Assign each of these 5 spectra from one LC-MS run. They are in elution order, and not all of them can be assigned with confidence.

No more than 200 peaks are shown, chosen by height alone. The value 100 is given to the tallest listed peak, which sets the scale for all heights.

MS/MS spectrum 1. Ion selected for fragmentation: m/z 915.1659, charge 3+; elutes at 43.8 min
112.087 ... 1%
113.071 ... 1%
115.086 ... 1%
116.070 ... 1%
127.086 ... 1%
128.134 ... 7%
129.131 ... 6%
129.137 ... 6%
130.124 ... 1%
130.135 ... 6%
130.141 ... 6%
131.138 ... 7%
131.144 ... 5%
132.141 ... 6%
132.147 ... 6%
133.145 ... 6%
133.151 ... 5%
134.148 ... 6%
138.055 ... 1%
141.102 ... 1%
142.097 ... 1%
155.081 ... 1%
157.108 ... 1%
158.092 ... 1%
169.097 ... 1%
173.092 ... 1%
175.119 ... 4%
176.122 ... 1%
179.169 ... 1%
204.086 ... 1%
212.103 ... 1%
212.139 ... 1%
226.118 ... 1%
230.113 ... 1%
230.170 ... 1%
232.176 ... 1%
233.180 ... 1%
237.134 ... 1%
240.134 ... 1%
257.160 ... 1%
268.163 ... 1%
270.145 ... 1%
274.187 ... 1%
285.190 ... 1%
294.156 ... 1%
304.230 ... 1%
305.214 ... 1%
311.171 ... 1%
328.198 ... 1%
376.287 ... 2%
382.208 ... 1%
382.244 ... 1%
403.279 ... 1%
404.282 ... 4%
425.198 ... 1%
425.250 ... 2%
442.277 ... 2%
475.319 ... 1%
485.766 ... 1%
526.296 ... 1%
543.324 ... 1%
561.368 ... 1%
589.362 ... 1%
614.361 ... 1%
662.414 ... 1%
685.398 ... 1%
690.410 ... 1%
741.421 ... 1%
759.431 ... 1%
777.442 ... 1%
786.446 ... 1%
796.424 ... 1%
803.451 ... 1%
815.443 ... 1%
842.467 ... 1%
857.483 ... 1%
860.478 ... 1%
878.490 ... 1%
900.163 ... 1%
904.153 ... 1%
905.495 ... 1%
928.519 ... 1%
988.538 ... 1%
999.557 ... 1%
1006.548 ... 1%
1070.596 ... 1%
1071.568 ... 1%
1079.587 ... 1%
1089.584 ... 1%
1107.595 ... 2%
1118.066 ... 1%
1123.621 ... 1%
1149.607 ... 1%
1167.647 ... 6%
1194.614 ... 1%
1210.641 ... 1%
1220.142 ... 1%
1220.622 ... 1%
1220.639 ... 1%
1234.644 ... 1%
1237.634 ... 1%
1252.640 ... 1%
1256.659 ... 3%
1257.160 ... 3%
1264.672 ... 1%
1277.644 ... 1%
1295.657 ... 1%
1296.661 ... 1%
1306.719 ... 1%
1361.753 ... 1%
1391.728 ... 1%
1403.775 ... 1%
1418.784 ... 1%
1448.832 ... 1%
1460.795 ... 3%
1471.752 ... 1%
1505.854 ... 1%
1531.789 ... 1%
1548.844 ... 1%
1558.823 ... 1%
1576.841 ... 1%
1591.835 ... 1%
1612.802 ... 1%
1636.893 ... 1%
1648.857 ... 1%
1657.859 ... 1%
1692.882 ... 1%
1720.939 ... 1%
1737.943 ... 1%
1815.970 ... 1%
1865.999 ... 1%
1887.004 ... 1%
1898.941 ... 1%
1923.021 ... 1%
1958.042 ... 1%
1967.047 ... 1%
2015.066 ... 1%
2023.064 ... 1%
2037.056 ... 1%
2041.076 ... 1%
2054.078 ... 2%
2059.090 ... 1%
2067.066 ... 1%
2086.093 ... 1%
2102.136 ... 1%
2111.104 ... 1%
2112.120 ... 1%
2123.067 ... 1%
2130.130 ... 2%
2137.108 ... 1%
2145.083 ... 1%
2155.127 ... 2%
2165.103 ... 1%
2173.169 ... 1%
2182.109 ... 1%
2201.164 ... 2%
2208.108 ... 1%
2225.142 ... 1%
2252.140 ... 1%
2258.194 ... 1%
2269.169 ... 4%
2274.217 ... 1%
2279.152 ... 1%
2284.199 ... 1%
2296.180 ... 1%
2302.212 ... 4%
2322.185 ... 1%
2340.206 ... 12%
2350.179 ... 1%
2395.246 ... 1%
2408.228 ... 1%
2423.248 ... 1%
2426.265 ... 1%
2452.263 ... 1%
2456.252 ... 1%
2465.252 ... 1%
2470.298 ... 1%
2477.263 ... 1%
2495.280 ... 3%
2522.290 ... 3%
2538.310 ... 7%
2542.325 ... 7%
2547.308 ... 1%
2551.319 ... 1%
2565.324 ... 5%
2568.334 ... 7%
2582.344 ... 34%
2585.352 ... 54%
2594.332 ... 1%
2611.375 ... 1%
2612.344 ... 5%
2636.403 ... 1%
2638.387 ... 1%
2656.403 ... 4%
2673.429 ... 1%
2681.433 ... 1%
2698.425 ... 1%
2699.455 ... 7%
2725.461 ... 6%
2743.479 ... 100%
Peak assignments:
175.119 → y1
274.187 → y2
442.277 → y4
543.324 → y5
614.361 → y6
685.398 → y7
786.446 → y8
857.483 → y9
928.519 → y10
999.557 → y11
1070.596 → y12
1167.647 → y13
1448.832 → y15
1505.854 → y16
1636.893 → y17
1737.943 → y18
1865.999 → y19
1967.047 → y20
2054.078 → y21
2155.127 → y22
2269.169 → y23
2340.206 → y24
404.282 → b1
475.319 → b2
589.362 → b3
690.410 → b4
777.442 → b5
878.490 → b6
1006.548 → b7
1107.595 → b8
1295.657 → b10
1576.841 → b12
1815.970 → b15
1887.004 → b16
1958.042 → b17
2059.090 → b18
2130.130 → b19
2201.164 → b20
2302.212 → b21
2470.298 → b23
157.108 → y1-H2O
158.092 → y1-NH3
257.160 → y2-NH3
328.198 → y3-NH3
425.250 → y4-NH3
526.296 → y5-NH3
2037.056 → y21-NH3
2137.108 → y22-H2O
2252.140 → y23-NH3
2322.185 → y24-H2O
759.431 → b5-H2O
860.478 → b6-H2O
988.538 → b7-H2O
1089.584 → b8-H2O
1220.622 → b9-H2O
1277.644 → b10-H2O
1558.823 → b12-H2O
2041.076 → b18-H2O
2284.199 → b21-H2O
376.287 → a1
561.368 → a3
662.414 → a4
1548.844 → a12
2102.136 → a19
2173.169 → a20
2274.217 → a21
2743.479 → precursor
112.087 → immonium R-NH3
305.214 → intact tag
128.134 → tag reporter
129.131 → tag reporter
129.137 → tag reporter
130.135 → tag reporter
130.141 → tag reporter
131.138 → tag reporter
131.144 → tag reporter
132.141 → tag reporter
132.147 → tag reporter
133.145 → tag reporter
133.151 → tag reporter
134.148 → tag reporter
176.122 → y1+i
Best match: [+304.2071]-VANTSTQTMGPR[+28.0313]PAAAATAATPAVR (prob. 0.30); else other (prob. 0.70)

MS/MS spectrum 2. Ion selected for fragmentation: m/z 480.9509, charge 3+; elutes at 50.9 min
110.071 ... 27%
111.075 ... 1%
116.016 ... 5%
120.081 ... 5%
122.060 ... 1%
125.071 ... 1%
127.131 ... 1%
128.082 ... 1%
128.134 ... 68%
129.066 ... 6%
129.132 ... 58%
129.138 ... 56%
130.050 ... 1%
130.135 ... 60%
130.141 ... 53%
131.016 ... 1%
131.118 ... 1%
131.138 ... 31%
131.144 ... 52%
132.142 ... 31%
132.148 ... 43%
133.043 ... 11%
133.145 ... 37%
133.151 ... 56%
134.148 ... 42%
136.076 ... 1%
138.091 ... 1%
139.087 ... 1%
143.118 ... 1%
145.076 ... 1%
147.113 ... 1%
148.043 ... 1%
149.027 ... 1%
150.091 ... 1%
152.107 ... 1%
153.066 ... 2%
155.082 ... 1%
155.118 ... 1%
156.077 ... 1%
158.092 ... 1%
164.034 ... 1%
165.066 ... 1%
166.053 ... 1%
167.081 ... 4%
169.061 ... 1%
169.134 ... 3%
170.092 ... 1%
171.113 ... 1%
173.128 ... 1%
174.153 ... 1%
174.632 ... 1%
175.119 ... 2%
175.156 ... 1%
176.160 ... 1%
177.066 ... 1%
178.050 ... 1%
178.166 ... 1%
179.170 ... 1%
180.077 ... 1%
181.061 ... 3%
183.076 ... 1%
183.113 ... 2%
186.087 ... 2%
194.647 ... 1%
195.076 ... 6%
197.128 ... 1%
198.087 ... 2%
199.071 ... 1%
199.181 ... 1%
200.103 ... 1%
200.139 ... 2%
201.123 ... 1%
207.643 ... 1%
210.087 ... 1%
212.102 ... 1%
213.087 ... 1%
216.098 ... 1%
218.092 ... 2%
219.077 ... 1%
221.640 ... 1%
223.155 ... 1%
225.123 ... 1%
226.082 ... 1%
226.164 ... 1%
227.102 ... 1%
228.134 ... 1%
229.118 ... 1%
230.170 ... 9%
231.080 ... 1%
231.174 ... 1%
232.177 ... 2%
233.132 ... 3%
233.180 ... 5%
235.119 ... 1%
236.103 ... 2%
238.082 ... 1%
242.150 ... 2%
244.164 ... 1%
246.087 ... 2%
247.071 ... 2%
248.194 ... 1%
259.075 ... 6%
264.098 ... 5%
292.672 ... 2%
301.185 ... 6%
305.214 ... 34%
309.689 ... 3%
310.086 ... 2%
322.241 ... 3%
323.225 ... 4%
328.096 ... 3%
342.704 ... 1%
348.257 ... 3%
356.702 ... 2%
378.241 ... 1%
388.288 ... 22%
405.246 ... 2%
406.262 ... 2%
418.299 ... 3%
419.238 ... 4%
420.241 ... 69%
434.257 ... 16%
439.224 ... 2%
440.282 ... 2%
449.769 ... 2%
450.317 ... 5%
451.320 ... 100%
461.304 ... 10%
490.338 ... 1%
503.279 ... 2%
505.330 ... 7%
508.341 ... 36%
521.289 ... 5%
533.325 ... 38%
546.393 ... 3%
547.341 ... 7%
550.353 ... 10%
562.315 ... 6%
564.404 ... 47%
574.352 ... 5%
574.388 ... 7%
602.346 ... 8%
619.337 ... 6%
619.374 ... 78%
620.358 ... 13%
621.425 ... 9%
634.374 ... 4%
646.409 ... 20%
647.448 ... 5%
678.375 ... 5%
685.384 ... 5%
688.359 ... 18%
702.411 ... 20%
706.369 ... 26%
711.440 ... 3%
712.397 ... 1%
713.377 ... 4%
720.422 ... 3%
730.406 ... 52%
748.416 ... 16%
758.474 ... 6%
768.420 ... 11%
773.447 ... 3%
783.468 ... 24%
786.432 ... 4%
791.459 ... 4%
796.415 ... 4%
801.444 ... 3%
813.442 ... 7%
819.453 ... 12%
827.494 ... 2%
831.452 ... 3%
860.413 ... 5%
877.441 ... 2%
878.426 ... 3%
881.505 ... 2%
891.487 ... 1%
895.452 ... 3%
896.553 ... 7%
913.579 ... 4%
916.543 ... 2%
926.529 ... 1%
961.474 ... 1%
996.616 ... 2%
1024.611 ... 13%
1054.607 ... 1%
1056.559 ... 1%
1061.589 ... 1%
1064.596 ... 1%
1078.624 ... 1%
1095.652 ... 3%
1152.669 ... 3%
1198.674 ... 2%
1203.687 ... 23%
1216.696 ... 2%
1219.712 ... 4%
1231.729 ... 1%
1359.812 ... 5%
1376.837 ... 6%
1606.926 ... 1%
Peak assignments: none
Best match: no peptide assigned

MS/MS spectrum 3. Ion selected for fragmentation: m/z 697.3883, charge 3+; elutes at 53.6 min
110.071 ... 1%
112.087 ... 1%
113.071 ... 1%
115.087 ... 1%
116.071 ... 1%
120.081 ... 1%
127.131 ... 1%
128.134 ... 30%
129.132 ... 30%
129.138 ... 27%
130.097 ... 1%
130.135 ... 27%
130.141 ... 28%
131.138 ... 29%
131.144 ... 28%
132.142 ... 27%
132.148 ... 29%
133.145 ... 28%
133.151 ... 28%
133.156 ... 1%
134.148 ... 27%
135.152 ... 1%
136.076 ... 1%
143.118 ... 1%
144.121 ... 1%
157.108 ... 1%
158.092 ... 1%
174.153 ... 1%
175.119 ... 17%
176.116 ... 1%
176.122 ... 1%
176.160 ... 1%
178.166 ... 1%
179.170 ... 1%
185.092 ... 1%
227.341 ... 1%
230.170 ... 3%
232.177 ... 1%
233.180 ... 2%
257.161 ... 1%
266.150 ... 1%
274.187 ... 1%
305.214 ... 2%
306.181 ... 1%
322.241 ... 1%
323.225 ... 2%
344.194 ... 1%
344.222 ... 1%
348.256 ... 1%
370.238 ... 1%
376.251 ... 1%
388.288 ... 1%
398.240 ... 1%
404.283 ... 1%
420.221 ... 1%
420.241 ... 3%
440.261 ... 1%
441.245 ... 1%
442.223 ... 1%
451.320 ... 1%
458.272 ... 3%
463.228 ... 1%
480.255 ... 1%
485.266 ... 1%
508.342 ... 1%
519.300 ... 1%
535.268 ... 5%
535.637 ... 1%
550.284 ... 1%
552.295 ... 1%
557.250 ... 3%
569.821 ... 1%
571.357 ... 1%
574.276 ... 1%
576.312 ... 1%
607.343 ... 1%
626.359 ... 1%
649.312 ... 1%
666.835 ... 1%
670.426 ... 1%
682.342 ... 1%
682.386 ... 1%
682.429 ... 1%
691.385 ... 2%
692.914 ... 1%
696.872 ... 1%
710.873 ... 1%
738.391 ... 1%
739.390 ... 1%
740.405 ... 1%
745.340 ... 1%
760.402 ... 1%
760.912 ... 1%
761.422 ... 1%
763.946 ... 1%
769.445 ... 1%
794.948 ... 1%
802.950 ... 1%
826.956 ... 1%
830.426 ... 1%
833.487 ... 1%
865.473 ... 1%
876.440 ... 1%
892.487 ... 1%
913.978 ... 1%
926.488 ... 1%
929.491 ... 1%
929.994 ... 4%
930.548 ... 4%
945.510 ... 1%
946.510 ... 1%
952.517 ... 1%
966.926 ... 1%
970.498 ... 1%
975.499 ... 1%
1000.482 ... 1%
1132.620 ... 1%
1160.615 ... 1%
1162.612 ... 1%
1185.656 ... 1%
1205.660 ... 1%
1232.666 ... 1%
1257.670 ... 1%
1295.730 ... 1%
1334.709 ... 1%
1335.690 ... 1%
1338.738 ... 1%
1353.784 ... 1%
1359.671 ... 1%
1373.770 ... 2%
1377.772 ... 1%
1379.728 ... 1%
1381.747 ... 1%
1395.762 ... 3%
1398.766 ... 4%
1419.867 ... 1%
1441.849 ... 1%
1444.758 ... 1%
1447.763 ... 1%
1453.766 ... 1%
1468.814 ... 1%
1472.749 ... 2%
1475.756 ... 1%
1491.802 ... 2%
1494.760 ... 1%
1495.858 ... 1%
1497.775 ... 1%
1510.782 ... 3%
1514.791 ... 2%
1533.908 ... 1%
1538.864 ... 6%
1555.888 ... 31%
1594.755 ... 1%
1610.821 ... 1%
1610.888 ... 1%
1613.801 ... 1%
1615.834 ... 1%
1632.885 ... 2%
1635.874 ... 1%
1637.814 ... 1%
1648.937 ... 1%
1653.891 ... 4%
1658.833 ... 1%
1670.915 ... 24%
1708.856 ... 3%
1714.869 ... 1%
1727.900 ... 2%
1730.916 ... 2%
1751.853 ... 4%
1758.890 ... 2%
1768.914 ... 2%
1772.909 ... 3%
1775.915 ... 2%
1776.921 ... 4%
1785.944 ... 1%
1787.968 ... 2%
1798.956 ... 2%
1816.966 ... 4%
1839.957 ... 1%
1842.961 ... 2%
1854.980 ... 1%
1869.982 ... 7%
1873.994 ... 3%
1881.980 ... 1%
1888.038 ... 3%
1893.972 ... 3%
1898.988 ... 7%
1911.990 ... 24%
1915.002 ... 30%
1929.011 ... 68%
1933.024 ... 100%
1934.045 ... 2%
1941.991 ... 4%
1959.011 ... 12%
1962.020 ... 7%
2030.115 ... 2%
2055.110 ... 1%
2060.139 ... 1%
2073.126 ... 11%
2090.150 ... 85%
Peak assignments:
175.119 → y1
274.187 → y2
458.272 → y4
571.357 → y5
670.426 → y6
833.487 → y7
930.548 → y8
1419.867 → y10
1533.908 → y11
1670.915 → y12
420.241 → b1
557.250 → b2
1160.615 → b5
1257.670 → b6
710.873 → b7^2
760.402 → b8^2
1632.885 → b9
865.473 → b10^2
1816.966 → b11
157.108 → y1-H2O
158.092 → y1-NH3
257.161 → y2-NH3
344.194 → y3-NH3
440.261 → y4-H2O
441.245 → y4-NH3
1653.891 → y12-NH3
826.956 → y12-H2O^2
1798.956 → b11-H2O
1132.620 → a5
691.385 → precursor-H2O^3
2090.150 → precursor
112.087 → immonium R-NH3
136.076 → immonium Y
305.214 → intact tag
127.131 → tag reporter
128.134 → tag reporter
129.132 → tag reporter
129.138 → tag reporter
130.135 → tag reporter
130.141 → tag reporter
131.138 → tag reporter
131.144 → tag reporter
132.142 → tag reporter
132.148 → tag reporter
133.145 → tag reporter
133.151 → tag reporter
133.156 → tag reporter
134.148 → tag reporter
135.152 → tag reporter
176.122 → y1+i
Best match: [+304.2071]-DDNGK[+304.2071]PYVLPSVR + a sodium ion in place of a proton (+21.982 Da) (site open) (prob. 0.40); else other (prob. 0.60)

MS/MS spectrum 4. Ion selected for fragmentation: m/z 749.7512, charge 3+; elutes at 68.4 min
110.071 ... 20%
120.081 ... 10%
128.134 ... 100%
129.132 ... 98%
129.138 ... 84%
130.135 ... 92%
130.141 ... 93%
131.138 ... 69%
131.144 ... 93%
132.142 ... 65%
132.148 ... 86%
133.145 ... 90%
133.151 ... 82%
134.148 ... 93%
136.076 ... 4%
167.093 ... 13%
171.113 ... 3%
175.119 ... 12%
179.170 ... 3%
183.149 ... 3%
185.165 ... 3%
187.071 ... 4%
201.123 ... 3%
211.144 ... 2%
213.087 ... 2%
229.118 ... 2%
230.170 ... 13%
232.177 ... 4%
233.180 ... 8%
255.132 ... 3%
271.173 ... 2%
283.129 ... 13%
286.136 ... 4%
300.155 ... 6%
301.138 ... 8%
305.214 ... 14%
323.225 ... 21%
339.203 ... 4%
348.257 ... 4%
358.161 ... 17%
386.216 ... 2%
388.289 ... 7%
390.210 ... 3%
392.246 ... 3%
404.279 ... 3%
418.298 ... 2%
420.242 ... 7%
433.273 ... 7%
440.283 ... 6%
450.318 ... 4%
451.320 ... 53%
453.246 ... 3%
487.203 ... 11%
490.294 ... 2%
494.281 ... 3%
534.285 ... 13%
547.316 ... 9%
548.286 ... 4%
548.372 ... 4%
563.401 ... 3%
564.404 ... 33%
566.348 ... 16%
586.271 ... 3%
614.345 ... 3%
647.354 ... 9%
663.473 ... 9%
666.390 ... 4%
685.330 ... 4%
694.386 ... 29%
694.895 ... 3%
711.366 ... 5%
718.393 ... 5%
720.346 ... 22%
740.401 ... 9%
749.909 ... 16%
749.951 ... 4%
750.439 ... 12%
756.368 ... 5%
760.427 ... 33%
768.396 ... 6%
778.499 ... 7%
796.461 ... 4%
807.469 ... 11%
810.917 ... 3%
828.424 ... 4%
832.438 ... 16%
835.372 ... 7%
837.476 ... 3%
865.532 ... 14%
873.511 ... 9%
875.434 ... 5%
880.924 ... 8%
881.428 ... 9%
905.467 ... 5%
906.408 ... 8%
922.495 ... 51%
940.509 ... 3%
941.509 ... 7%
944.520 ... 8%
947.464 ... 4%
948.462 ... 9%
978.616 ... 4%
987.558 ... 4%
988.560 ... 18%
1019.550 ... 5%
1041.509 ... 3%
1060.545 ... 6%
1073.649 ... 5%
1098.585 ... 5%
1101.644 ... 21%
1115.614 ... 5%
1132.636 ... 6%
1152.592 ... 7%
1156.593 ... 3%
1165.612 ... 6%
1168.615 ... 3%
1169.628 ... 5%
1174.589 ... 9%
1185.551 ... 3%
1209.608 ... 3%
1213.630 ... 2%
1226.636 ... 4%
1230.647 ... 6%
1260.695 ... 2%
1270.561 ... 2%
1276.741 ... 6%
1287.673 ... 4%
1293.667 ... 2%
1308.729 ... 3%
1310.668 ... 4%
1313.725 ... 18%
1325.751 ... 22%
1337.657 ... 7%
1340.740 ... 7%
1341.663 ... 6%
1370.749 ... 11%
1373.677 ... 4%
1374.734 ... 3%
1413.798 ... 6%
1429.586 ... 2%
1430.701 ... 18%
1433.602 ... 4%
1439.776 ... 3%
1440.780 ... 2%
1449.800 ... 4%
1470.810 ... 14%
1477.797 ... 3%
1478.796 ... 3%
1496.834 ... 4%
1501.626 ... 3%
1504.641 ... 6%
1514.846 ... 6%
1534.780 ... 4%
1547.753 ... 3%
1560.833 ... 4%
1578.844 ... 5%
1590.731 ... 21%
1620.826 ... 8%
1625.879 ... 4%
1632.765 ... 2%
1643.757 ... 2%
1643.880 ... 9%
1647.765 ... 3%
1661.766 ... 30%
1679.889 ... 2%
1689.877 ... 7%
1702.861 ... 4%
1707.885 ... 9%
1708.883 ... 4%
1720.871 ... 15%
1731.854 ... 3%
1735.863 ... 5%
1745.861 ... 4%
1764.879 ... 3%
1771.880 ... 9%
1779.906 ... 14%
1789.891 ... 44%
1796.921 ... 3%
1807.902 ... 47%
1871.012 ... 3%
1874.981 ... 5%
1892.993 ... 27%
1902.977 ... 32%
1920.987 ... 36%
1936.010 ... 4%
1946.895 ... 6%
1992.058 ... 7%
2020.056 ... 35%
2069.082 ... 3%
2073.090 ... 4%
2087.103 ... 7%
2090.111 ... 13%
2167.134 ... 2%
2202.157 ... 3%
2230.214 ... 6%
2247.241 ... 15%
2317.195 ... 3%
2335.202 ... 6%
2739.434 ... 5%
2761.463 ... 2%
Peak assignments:
451.320 → y1
566.348 → y2
760.427 → y3
873.511 → y4
987.558 → y5
494.281 → y5^2
1115.614 → y6
1325.751 → y8
433.273 → b1
547.316 → b2
694.386 → b3
807.469 → b4
922.495 → b5
1019.550 → b6
1132.636 → b7
1260.695 → b8
1374.734 → b9
1796.921 → b12
1098.585 → y6-NH3
1308.729 → y8-NH3
905.467 → b5-NH3
1779.906 → b12-NH3
666.390 → a3
2247.241 → precursor
339.203 → internal-PLQ
453.246 → internal-PLQN
110.071 → immonium H
120.081 → immonium F
305.214 → intact tag
128.134 → tag reporter
129.132 → tag reporter
129.138 → tag reporter
130.135 → tag reporter
130.141 → tag reporter
131.138 → tag reporter
131.144 → tag reporter
132.142 → tag reporter
132.148 → tag reporter
133.145 → tag reporter
133.151 → tag reporter
134.148 → tag reporter
Best match: [+304.2071]-QNFIDPLQNLH[+57.0215]DK[+304.2071] (prob. 0.75); else other (prob. 0.25)

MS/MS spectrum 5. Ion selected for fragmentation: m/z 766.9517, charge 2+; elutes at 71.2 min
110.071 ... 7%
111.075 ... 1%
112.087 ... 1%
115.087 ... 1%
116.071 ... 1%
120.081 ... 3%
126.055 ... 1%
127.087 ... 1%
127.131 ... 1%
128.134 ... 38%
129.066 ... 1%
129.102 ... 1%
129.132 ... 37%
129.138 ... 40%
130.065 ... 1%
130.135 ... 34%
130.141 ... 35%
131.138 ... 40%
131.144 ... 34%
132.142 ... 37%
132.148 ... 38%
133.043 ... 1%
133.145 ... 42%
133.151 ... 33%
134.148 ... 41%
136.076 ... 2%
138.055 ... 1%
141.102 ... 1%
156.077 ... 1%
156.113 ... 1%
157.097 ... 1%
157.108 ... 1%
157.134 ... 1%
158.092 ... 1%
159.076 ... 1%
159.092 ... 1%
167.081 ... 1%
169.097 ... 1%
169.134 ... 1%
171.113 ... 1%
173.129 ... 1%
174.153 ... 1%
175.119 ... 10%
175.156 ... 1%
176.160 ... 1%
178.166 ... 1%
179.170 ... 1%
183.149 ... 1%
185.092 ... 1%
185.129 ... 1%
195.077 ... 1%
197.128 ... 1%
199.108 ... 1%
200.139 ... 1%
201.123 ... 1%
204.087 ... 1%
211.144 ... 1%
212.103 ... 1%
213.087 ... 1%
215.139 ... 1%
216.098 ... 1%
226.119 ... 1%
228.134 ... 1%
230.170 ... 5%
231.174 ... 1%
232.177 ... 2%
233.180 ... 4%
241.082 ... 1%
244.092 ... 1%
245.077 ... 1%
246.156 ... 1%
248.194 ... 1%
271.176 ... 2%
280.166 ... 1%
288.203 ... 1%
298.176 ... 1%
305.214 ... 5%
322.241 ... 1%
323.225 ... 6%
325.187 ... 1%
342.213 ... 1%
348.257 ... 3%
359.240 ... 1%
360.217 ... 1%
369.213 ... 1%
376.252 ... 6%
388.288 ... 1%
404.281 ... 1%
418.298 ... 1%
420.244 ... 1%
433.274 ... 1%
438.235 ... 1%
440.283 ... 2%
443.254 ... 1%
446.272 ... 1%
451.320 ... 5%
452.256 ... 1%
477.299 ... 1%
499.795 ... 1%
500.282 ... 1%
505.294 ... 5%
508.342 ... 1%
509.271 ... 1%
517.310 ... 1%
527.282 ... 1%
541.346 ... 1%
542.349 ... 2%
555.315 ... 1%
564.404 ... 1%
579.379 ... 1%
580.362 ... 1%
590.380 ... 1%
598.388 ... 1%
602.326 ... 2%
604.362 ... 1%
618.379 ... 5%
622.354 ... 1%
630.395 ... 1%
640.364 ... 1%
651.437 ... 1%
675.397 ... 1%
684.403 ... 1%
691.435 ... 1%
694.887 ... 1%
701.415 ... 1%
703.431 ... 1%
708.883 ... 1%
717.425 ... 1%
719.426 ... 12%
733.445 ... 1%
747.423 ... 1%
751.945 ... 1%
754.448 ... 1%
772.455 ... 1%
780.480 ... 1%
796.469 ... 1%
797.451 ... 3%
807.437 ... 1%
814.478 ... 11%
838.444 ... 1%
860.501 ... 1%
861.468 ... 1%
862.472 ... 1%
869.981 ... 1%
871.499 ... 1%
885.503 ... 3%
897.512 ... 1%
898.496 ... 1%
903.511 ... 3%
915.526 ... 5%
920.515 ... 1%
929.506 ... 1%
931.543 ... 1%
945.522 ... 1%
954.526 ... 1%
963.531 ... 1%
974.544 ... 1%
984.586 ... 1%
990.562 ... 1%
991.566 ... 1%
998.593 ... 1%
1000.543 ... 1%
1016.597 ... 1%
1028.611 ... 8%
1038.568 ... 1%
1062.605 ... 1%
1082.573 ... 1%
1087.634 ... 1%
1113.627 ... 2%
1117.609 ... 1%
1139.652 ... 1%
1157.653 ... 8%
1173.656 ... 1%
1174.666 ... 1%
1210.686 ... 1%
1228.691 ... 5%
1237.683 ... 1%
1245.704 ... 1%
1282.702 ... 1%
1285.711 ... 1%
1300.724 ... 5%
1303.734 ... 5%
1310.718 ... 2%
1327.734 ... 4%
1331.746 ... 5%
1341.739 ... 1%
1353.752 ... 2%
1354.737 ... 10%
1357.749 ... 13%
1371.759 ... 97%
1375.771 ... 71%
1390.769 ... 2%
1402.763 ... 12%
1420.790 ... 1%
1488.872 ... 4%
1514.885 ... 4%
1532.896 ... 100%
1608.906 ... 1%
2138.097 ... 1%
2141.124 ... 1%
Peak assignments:
175.119 → y1
288.203 → y2
359.240 → y3
446.272 → y4
630.395 → y6
915.526 → y9
1028.611 → y10
505.294 → b2
618.379 → b3
903.511 → b6
974.544 → b7
1087.634 → b8
1245.704 → b10
157.108 → y1-H2O
158.092 → y1-NH3
271.176 → y2-NH3
342.213 → y3-NH3
541.346 → y5-H2O
684.403 → y7-NH3
897.512 → y9-H2O
898.496 → y9-NH3
885.503 → b6-H2O
477.299 → a2
590.380 → a3
1532.896 → precursor
112.087 → immonium R-NH3
305.214 → intact tag
127.131 → tag reporter
128.134 → tag reporter
129.132 → tag reporter
129.138 → tag reporter
130.135 → tag reporter
130.141 → tag reporter
131.138 → tag reporter
131.144 → tag reporter
132.142 → tag reporter
132.148 → tag reporter
133.145 → tag reporter
133.151 → tag reporter
134.148 → tag reporter
Best match: [+304.2071]-EAIVDAALSALR (prob. 0.65); else [+304.2071]-AEIVDAALSALR (prob. 0.10); else other (prob. 0.25)
These differ by one swap of neighbours.

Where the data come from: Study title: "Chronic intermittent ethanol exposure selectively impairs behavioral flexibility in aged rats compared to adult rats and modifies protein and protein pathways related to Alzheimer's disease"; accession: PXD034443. Material from Rattus norvegicus was analysed. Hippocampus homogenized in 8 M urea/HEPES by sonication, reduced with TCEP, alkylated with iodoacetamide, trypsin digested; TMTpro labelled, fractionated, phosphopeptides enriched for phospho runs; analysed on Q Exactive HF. The digest was prepared with trypsin. The mass spectrometer used for acquisition was Q Exactive HF.